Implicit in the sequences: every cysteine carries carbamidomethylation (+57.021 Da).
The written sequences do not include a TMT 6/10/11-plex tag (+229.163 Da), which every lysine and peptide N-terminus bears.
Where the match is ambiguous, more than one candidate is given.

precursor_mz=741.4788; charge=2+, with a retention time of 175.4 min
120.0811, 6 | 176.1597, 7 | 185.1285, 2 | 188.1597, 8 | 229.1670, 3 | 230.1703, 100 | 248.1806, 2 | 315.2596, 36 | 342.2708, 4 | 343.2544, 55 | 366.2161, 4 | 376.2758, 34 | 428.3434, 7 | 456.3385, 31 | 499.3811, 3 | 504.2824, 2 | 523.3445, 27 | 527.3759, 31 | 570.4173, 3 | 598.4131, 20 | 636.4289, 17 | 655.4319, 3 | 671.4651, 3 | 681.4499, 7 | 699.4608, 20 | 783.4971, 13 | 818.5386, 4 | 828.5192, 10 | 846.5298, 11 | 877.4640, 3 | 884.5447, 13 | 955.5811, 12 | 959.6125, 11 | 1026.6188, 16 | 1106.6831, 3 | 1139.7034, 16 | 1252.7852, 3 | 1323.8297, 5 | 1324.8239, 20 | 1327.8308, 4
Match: IIAATFLFK, probability 0.99
Mods: only the fixed ones
Formula: C68[13C]8H122N12[15N]2O15
Calculated monoisotopic mass: 1480.9423 Da
Mass error: +0.5 ppm
Explained intensity: 88%
Bonds covered: 8 of 8
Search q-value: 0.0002
From protein: Isopentenyl-diphosphate Delta-isomerase 1 (IDI1, Q13907)
Location: 199-207
Taxon: Homo sapiens
Precursor neutral mass: 1480.943 Da
Order taken from the database: none
Fragment annotation:
120.0811, 6 imm. F | 176.1597, 7 none | 185.1285, 2 internal-IA | 188.1597, 8 none | 229.1670, 3 none | 230.1703, 100 intact tag | 248.1806, 2 none | 315.2596, 36 a1 | 342.2708, 4 none | 343.2544, 55 b1 | 366.2161, 4 none | 376.2758, 34 y1 | 428.3434, 7 a2 | 456.3385, 31 b2 | 499.3811, 3 a3 | 504.2824, 2 none | 523.3445, 27 y2 | 527.3759, 31 b3 | 570.4173, 3 a4 | 598.4131, 20 b4 | 636.4289, 17 y3 | 655.4319, 3 none | 671.4651, 3 a5 | 681.4499, 7 b5-18 | 699.4608, 20 b5 | 783.4971, 13 y4 | 818.5386, 4 a6 | 828.5192, 10 b6-18 | 846.5298, 11 b6 | 877.4640, 3 none | 884.5447, 13 y5 | 955.5811, 12 y6 | 959.6125, 11 b7 | 1026.6188, 16 y7 | 1106.6831, 3 b8 | 1139.7034, 16 y8 | 1252.7852, 3 none | 1323.8297, 5 none | 1324.8239, 20 none | 1327.8308, 4 none

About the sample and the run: The specimen is from Homo sapiens. Enzyme: trypsin. The measurements used Q Exactive as the mass spectrometer and HCD for fragmentation.